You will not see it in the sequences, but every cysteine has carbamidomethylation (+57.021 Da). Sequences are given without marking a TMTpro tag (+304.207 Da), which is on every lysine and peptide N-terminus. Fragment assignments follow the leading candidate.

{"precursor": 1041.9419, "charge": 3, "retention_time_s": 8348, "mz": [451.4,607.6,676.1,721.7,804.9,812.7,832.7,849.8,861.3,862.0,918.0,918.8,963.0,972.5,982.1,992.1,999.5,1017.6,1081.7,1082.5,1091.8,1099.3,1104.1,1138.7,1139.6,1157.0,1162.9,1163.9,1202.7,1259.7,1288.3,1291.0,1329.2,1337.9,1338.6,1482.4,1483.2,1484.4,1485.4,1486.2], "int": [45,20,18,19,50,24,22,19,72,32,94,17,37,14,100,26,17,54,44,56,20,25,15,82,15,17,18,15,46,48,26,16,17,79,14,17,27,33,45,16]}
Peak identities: 451.4 = y1 +K | 607.6 = y3 +GV | 721.7 = y4 +N | 849.8 = y5 +Q | 1091.8 = y7 +EI | 1162.9 = y8 +A | 1291.0 = y9 +Q | 1104.1 = y14^2+ | 676.1 = b6^2+ | 804.9 = b8^2+ +QE | 861.3 = b9^2+ +L | 918.0 = b10^2+ +I | 1017.6 = b12^2+ +QA | 1081.7 = b13^2+ +E | 1202.7 = b15^2+ +IQ | 832.7 = y5-NH3 | 1163.9 = y8 iso1
Potential peptides:
#1 EIEELKQELIQAEIQNGVK (prob. 99%)
Mods: only the fixed ones | Elemental formula: C120[13C]21H238N28[15N]6O43 | Monoisotopic mass: 3122.8009 Da | Precursor mass error: +1.0 ppm | Bond coverage: 12 of 18 | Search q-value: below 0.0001 | Protein match: Aminoacyl tRNA synthase complex-interacting multifunctional protein 1 (AIMP1, Q12904) | Location: 58-76 | Species: Homo sapiens | Neutral mass: 3122.804 Da | Order taken from the database: E1-L5, Q7-E8, G17-V18

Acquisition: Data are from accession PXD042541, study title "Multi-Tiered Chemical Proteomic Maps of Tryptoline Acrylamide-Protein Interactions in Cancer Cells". The material is from Homo sapiens. The study maps protein targets of stereochemically defined, alkyne-tagged tryptoline acrylamide electrophiles (stereoprobes) in human cancer cells. It combines protein-directed and cysteine-directed activity-based protein profiling of compound-treated cells. Each run appears to combine several compound treatments in one multiplexed sample. Conditions of this sample: strain: Ramos; material: cells. Peptides were produced with trypsin as the protease. Fragmentation: CID. Fragments were measured at unit resolution, so match them within 0.5 m/z.